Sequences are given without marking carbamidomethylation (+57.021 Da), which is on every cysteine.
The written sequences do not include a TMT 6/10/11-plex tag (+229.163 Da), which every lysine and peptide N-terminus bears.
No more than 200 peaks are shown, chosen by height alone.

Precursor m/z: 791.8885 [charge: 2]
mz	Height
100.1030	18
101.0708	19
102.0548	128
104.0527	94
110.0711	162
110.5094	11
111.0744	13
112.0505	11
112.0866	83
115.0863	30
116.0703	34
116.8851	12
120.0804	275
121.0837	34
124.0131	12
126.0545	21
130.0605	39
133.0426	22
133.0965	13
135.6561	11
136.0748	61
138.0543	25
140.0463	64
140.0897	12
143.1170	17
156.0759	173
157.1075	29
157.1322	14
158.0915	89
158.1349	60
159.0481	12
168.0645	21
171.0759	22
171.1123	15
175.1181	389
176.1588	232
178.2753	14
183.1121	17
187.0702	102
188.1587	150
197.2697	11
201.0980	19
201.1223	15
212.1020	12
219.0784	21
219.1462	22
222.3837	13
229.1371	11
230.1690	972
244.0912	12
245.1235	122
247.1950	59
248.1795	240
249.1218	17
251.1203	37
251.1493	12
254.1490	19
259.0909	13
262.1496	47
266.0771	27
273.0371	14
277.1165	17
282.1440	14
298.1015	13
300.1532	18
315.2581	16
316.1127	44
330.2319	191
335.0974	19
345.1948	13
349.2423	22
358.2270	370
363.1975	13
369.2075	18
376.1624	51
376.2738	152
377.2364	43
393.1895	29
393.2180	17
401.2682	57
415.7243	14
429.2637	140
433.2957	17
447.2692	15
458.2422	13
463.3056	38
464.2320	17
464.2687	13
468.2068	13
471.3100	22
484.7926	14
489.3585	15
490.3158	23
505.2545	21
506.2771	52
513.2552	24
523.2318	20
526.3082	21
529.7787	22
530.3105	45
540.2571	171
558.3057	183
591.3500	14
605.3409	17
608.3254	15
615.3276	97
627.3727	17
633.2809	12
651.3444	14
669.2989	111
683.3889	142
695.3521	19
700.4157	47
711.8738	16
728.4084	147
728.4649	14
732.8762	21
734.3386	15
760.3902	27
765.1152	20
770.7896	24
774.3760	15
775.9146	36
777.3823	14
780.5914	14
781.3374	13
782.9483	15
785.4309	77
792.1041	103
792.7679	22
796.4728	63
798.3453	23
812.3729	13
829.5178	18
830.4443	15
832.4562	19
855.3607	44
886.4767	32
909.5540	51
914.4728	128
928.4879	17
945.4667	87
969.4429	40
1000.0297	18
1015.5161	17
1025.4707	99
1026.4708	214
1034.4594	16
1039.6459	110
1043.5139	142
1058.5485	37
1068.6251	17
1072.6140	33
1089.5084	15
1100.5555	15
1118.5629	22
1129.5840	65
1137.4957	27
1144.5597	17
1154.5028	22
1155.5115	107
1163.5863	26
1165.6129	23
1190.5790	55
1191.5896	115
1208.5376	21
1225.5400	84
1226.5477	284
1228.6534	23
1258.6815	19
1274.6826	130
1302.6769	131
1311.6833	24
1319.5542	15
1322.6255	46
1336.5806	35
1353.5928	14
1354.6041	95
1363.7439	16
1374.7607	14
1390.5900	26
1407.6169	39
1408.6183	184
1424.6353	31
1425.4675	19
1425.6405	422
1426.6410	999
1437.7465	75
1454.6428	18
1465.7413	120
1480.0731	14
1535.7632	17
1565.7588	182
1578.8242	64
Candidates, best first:
  QAEGLGEEFMSR, probability 0.99
Elemental formula: C64[13C]4H108N17[15N]O23S
Error: -2.2 ppm
Cleavages seen: 11 of 11
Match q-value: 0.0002
Measured neutral mass: 1581.762 Da
Labelled peaks:
m/z 101.0708: Q immonium
m/z 102.0548: E immonium
m/z 104.0527: M immonium
m/z 112.0866: R-NH3 immonium
m/z 120.0804: F immonium
m/z 121.0837: F immonium iso1
m/z 157.1075: y1-H2O
m/z 158.0915: y1-NH3
m/z 175.1181: y1
m/z 230.1690: tag ion
m/z 245.1235: y2-NH3
m/z 262.1496: y2
m/z 282.1440: internal-EGL-H2O
m/z 298.1015: internal-GEE-H2O
m/z 300.1532: internal-EGL
m/z 316.1127: internal-GEE
m/z 330.2319: a1
m/z 358.2270: b1
m/z 376.1624: y3-NH3
m/z 393.1895: y3
m/z 401.2682: a2
m/z 429.2637: b2
m/z 523.2318: y4-NH3
m/z 530.3105: a3
m/z 540.2571: y4
m/z 558.3057: b3
m/z 615.3276: b4
m/z 669.2989: y5
m/z 700.4157: a5
m/z 728.4084: b5
m/z 785.4309: b6
m/z 798.3453: y6
m/z 855.3607: y7
m/z 886.4767: a7
m/z 914.4728: b7
m/z 1015.5161: a8
m/z 1025.4707: y9
m/z 1043.5139: b8
m/z 1154.5028: y10
m/z 1190.5790: b9
m/z 1225.5400: y11

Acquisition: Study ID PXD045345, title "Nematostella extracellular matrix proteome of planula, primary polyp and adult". organism=Nematostella vectensis. Recorded for this sample: material: decellularized mesoglea (extracellular matrix). Proteolysis: trypsin. Spectrometer: Q Exactive.